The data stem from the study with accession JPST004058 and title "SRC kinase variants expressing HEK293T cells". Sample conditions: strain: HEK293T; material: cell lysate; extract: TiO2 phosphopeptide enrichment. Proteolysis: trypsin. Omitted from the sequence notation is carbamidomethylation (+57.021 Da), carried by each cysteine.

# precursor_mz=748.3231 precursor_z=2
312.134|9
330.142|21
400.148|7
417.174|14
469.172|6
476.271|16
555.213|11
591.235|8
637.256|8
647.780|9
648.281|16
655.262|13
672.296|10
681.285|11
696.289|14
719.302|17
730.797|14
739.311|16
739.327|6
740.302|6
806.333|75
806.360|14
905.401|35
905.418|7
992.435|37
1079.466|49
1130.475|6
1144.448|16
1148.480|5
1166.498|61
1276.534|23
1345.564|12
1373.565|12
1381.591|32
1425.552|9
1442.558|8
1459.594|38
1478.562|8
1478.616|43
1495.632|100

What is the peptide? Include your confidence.
NSQSSSVSY(+79.97)LESK
Chance of being right: 0.99
Other contenders: none

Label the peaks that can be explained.
* 312.134 = b3-H2O
* 330.142 = b3
* 400.148 = b4-NH3
* 417.174 = b4
* 476.271 = y4
* 591.235 = b6
* 647.780 = y11^2
* 672.296 = b7-H2O
* 719.302 = y5
* 739.311 = p-H2O^2
* 806.333 = y6
* 905.401 = y7
* 992.435 = y8
* 1079.466 = y9
* 1148.480 = y10-H2O
* 1166.498 = y10
* 1381.591 = y12
* 1495.632 = p

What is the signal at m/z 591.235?
That peak, m/z 591.235, is b6: the first 6 residues (NSQSSS), charge 1+.